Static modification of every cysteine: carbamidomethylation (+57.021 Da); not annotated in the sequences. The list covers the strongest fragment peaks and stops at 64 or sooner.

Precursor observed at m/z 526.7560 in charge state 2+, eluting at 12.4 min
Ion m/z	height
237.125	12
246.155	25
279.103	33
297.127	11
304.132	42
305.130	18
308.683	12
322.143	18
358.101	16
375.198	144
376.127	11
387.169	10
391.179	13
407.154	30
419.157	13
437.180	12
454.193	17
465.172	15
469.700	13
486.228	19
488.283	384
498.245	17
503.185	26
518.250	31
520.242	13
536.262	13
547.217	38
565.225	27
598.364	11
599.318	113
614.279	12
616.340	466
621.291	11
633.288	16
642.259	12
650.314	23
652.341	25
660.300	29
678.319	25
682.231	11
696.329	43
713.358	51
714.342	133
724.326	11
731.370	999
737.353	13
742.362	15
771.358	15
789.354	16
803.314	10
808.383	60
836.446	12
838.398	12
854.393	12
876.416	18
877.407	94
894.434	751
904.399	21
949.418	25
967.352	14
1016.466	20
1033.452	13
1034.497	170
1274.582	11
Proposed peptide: GTYDQLEAR 99%
PTMs: none
Monoisotopic mass: 1051.4934 Da
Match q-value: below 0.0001
Measured neutral mass: 1051.497 Da
Peak labels:
| m/z | ion |
|---|---|
| 246.16 | y2 |
| 304.13 | b3-18 |
| 322.14 | b3 |
| 375.20 | y3 |
| 407.15 | int YDQ |
| 419.16 | b4-18 |
| 488.28 | y4 |
| 498.25 | y8(2+) |
| 518.25 | p-17(2+) |
| 520.24 | int YDQL |
| 547.22 | b5-18 |
| 565.23 | b5 |
| 599.32 | y5-17 |
| 616.34 | y5 |
| 650.31 | a6 |
| 660.30 | b6-18 |
| 678.32 | b6 |
| 713.36 | y6-18 |
| 714.34 | y6-17 |
| 731.37 | y6 |
| 789.35 | b7-18 |
| 876.42 | y7-18 |
| 877.41 | y7-17 |
| 894.43 | y7 |

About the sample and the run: Origin (species): Phytophthora nicotianae. Recorded for this sample: material: zoospore flagella membrane fraction; time: zoospore stage; medium: V8 liquid medium, then 2% water agar for 7 days, zoospores released in water; extract: membrane-enriched (Mem-PER), SDS-PAGE gel band in-gel tryptic digest. The enzyme used for digestion was trypsin. The instrument used was timsTOF Pro.